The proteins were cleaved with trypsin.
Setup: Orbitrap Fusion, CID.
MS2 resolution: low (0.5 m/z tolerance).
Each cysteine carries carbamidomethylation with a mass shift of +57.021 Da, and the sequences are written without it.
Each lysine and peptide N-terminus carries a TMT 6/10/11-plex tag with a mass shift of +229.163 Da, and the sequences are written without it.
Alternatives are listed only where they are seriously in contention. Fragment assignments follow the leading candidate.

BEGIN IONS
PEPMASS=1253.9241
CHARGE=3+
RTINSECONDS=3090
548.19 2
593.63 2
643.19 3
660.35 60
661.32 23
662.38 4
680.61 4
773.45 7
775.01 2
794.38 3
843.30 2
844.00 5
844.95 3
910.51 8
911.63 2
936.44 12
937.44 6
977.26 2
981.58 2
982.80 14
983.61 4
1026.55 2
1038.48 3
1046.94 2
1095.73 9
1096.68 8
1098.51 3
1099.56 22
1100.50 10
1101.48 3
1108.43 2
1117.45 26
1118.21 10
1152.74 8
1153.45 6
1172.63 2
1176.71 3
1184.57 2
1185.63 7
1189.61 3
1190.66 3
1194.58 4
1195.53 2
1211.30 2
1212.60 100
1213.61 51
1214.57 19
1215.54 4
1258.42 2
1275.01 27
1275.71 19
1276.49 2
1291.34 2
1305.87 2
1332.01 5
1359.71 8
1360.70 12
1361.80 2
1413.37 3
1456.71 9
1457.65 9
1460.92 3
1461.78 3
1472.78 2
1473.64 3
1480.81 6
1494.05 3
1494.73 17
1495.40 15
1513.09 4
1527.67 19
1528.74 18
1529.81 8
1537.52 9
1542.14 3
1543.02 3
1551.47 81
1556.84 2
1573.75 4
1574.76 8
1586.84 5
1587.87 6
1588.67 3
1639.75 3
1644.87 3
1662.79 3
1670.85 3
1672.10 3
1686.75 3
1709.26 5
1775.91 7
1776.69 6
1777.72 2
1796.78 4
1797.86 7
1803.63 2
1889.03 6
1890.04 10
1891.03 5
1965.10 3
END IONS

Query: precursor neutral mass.
3758.750 Da = 3 × (m/z − 1.00728).

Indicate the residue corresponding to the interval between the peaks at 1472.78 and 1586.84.
The spacing of 114.06 matches asparagine (N), whose residue mass is 114.04.

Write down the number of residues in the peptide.
Peptide length = 33 residues.

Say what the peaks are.
660.35 is y(6) | 773.45 is y(7) | 910.51 is y(8) | 981.58 is y(9) | 1095.73 is y(11) | 1359.71 is y(13) | 1472.78 is y(14) | 1586.84 is y(15) | 982.80 is y(18)^2 | 1117.45 is y(21)^2 | 1152.74 is y(22)^2 | 1275.01 is y(24)^2 | 936.44 is b(7) | 1099.56 is b(8) | 1212.60 is b(9) | 1456.71 is b(11) | 1527.67 is b(12) | 1796.78 is b(15) | 1194.58 is b(9)-H2O | 1184.57 is a(9) | 661.32 is y(6) isotope | 911.63 is y(8) isotope | 937.44 is b(7) isotope | 1100.50 is b(8) isotope | 1195.53 is b(9)-H2O isotope | 1213.61 is b(9) isotope | 1457.65 is b(11) isotope | 1528.74 is b(12) isotope | 1587.87 is y(15) isotope

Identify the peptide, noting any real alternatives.
DGSCSAEYIPFAPGDYDVNITYGGAHIPGSPFR (firm, 99%)

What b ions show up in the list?
b7, b8, b9, b11, b12 and b15.

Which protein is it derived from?
Filamin-B (FLNB, O75369), residues 1380 to 1412.